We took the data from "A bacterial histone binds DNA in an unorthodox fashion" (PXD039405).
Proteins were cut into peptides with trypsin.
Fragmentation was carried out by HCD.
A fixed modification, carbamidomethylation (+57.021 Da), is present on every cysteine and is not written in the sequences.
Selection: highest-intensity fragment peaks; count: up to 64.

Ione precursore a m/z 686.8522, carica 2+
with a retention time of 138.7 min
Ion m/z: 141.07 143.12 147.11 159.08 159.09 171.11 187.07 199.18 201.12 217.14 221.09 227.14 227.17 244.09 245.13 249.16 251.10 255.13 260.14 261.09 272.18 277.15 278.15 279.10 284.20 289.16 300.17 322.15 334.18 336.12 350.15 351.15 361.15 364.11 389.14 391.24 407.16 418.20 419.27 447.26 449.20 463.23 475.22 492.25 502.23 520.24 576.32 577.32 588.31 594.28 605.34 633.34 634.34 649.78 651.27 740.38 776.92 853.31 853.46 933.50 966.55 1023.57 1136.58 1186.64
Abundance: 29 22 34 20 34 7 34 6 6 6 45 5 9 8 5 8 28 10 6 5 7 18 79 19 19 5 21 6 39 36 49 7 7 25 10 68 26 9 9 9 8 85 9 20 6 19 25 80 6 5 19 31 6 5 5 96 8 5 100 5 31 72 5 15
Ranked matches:
1. ADYGLLYWLMK (99%)
Mods: none | Elemental formula: C67H97N13O16S | Monoisotopic mass: 1371.6897 Da | Mass error: +0.1 ppm | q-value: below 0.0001 | From protein: Putative UDP-N-acetylglucosamine-2-epimerase NeuC (neuC, Q6MMF3) | Measured neutral mass: 1371.690 Da
Fragment matches:
ion	m/z
y_1	147.11
y_2	278.15
y_3	391.24
y_4	577.32
y_5	740.38
y_6	853.46
y_7	966.55
y_8	1023.57
y_9	1186.64
b_2	187.07
b_4	407.16
b_5	520.24
y_2-H2O	260.14
b_4-H2O	389.14
b_5-H2O	502.23
a_2	159.08
a_5	492.25
int(GL-CO)	143.12
int(GL)	171.11
int(LL-CO)	199.18
int(LM-CO)	217.14
int(YG)	221.09
int(LL)	227.17
int(LM)	245.13
int(LY-CO)	249.16
int(DY-CO)	251.10
int(WL-CO)	272.18
int(LY)	277.15
int(DY)	279.10
int(GLL)	284.20
int(WL)	300.17
int(YW-CO)	322.15
int(YGL)	334.18
int(DYG)	336.12
int(YW)	350.15
int(YGLL)	447.26
int(DYGL)	449.20
int(LYW)	463.23
int(LLYW)	576.32
int(YWLM)	594.28
immonium W	159.09